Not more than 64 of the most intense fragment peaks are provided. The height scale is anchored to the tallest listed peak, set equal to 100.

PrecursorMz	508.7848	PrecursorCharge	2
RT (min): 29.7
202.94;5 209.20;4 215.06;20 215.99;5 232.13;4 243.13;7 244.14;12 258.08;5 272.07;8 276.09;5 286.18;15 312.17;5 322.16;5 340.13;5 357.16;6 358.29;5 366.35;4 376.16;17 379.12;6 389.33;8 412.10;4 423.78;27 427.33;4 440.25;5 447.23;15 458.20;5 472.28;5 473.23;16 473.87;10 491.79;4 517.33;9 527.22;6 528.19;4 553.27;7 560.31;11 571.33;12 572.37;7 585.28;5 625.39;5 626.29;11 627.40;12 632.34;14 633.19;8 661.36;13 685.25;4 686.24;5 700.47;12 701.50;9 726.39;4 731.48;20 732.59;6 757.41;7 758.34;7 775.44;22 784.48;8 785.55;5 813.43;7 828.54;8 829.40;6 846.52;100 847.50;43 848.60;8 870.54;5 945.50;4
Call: AVDVDKLEK
Confidence: firm, 99%
Alternatives: none found
Mods: none | Precursor mass error: +0.1 ppm | Bonds covered: 8 of 8 | Residues the ladder does not order: none
Ion assignments: y2 at 276.09, b3 at 286.18, y6²⁺ at 366.35, y3 at 389.33, y7²⁺ at 423.78, a5 at 472.28, y8²⁺ at 473.23, y4 at 517.33, y5 at 632.34, y6 at 731.48, y6 M+1 at 732.59, y7-H2O at 828.54, y7 at 846.52, y7 M+1 at 847.50, b8 at 870.54, y8 at 945.50

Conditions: Sample source (organism): Arabidopsis thaliana. Sample details: genotype: DCS6 overexpression (YFP tag); treatment: immunoprecipitation bait DCS6 (YFP tag). Digestion: trypsin. How were the spectra acquired? On Orbitrap Fusion, using HCD. Fragments were measured at unit resolution, so match them within 0.5 m/z.